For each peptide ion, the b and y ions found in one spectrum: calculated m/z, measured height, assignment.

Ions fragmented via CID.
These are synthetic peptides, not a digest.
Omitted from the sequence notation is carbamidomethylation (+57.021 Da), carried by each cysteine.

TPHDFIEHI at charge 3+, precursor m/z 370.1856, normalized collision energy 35
504.251 100 <y8(2+)>
398.203 36 <y3>
511.287 24 <y4>
489.227 16 <b8(2+)>
226.100 14 <b4(2+)>
299.635 13 <b5(2+)>
451.194 10 <b4>
598.262 10 <b5>
329.682 8 <y5(2+)>
356.177 8 <b6(2+)>
336.167 7 <b3>
658.356 7 <y5>
256.147 6 <y4(2+)>
132.102 5 <y1>
455.725 5 <y7(2+)>
269.161 4 <y2>
199.108 1 <b2>
387.195 1 <y6(2+)>

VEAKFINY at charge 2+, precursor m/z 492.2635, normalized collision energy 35
755.409 100 <y6>
229.118 45 <b2>
802.446 40 <b7>
688.403 29 <b6>
182.081 21 <y1>
296.124 17 <y2>
401.727 13 <b7(2+)>
684.372 9 <y5>
884.451 8 <y7>
214.629 7 <b4(2+)>
300.155 6 <b3>
428.250 3 <b4>
556.277 3 <y4>
378.208 2 <y6(2+)>
409.208 2 <y3>
575.319 2 <b5>

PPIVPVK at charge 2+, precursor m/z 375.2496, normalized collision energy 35
326.723 100 <y6(2+)>
652.439 54 <y6>
603.386 50 <b6>
407.265 18 <b4>
147.113 15 <y1>
555.386 12 <y5>
343.234 9 <y3>
442.302 4 <y4>
504.318 3 <b5>
195.113 2 <b2>
308.197 2 <b3>